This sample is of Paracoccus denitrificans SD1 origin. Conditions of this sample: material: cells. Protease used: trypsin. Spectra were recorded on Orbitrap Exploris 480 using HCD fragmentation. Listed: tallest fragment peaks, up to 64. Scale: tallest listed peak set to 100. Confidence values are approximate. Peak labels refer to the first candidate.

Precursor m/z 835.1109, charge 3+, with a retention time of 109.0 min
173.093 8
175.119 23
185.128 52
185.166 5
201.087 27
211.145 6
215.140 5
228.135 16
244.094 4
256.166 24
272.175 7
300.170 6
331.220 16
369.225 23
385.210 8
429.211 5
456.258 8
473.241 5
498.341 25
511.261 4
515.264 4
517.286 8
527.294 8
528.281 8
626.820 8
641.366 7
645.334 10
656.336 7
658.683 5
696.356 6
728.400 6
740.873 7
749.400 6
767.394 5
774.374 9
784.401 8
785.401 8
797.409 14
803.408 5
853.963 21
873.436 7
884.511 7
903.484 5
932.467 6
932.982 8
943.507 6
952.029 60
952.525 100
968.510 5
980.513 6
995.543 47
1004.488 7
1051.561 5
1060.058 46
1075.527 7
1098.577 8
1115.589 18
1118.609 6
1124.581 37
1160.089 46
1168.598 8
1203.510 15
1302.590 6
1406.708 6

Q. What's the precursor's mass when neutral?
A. That works out to 2502.311 Da: (m/z − 1.00728) × 3.

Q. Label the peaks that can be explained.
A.
y1+ +R	175.12
y2+ +R	331.22
y4+ +AD	517.29
y11++	626.82
y13++ +LD	740.87
y15++ +LL	853.96
y16++ +V	903.48
y17++ +P	952.03
y18++ +S	995.54
y19++ +E	1060.06
y20++ +E	1124.58
y21++ +A	1160.09
b2+ +AL	185.13
b3+ +A	256.17
b4+ +E	385.21
b8+	797.41
y17-NH3++	943.51
y19-NH3++	1051.56
y20-H2O++	1115.59
AE-CO internal	173.09
AE internal	201.09
y17++ 13C	952.53

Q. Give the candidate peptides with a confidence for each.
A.
  ALAEESPVLLLDEVAAHLDADRR, probability 99%

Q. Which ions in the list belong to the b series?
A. b2, b3, b4 and b8.

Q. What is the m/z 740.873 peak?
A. The ion at m/z 740.873 is y13++, corresponding to the last 13 residues (LDEVAAHLDADRR), charge 2+.